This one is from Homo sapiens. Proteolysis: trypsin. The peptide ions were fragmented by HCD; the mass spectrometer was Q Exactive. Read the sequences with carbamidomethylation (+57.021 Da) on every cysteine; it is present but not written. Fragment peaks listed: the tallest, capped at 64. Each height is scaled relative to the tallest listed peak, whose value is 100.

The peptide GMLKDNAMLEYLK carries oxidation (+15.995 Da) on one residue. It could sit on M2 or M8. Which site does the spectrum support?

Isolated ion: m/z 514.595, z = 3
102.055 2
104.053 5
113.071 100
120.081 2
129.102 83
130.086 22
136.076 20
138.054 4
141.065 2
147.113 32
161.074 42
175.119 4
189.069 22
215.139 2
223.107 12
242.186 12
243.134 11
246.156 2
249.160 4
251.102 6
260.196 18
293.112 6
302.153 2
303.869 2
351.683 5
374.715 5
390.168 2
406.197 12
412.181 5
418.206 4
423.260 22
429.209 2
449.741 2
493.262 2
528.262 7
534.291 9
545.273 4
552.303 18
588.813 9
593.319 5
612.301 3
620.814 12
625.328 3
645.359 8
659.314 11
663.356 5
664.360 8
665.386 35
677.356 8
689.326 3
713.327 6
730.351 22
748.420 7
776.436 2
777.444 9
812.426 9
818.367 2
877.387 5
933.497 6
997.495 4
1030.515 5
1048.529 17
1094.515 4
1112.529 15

Modification at M8 explains b2 at 189.069, b7 at 730.351 and y9 at 1112.529; modification at M2 does not. With the modification at M8, the peptide reads GMLKDNAM[Oxidation]LEYLK.

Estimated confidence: confident
Peak identities: 102.055 is imm(E); 104.053 is imm(M); 129.102 is y1-H2O; 130.086 is y1-NH3; 136.076 is imm(Y); 147.113 is y1; 161.074 is a2; 189.069 is b2; 215.139 is int(LE-CO); 242.186 is y2-H2O; 243.134 is int(LE); 260.196 is y2; 293.112 is int(EY); 302.153 is b3; 390.168 is int(M[Oxidation]LE); 406.197 is int(LEY); 423.260 is y3; 429.209 is int(KDNA); 493.262 is prec-CH4SO+++; 534.291 is y4-H2O; 545.273 is b5; 552.303 is y4; 588.813 is y10-CH4SO++; 612.301 is y10-NH3++; 620.814 is y10++; 645.359 is y11-CH4SO++; 659.314 is b6; 665.386 is y5; 677.356 is y11++; 689.326 is b12-H2O++; 713.327 is b7-NH3; 730.351 is b7; 748.420 is y6-CH4SO; 812.426 is y6; 877.387 is b8; 933.497 is y8-CH4SO; 997.495 is y8; 1048.529 is y9-CH4SO; 1094.515 is y9-H2O; 1112.529 is y9